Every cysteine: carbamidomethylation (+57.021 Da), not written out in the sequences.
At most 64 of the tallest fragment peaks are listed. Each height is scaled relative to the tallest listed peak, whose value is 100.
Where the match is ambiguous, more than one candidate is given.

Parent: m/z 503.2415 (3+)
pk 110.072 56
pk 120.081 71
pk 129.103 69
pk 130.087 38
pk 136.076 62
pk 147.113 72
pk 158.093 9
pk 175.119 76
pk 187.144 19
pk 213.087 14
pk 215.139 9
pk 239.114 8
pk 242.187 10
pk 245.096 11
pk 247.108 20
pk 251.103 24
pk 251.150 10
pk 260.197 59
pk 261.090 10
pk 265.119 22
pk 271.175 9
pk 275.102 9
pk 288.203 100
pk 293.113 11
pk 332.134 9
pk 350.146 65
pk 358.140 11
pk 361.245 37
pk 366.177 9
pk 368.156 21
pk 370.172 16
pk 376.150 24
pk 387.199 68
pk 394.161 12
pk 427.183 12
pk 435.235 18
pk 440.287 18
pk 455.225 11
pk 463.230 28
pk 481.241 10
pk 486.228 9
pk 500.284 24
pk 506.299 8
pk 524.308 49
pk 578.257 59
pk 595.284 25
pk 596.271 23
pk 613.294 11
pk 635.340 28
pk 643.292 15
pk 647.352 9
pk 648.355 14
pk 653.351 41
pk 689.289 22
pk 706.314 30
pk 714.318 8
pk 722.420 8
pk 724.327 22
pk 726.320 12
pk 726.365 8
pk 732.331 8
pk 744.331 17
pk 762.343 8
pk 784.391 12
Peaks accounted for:
- y1 +K, 147.113
- y2 +L, 260.197
- y3 +T, 361.245
- y4 +Y, 524.308
- y5 +E, 653.351
- y6 +M, 784.391
- b3 +ETH, 368.156
- b4 +L, 481.241
- b5 +D, 596.271
- b6 +Q, 724.327
- y1-H2O, 129.103
- y1-NH3, 130.087
- y2-H2O, 242.187
- y4-H2O, 506.299
- y5-H2O, 635.340
- b2-H2O, 213.087
- b3-H2O, 350.146
- b4-H2O, 463.230
- b5-H2O, 578.257
- b6-H2O, 706.314
- TL-CO internal, 187.144
- TL internal, 215.139
- TH internal, 239.114
- YT-H2O internal, 247.108
- HL internal, 251.150
- ME internal, 261.090
- YT internal, 265.119
- EY-H2O internal, 275.102
- EY internal, 293.113
- HLD internal, 366.177
- EYT-H2O internal, 376.150
- EYT internal, 394.161
- imm(H), 110.072
- imm(Y), 136.076
Match: ETHLDQMEYTLK
Match confidence: very high
Runners-up: n/a
Modifications: none; Theoretical neutral mass: 1506.7024 Da; Error: +0.1 ppm; Share of listed intensity explained: 60%; Bonds covered: 9 of 11; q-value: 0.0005

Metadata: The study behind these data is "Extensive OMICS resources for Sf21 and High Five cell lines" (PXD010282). The study's record names Spodoptera frugiperda and Trichoplusia ni. Proteins were subjected to digestion with trypsin. The software merged each recognised isotope cluster into one peak at charge 1.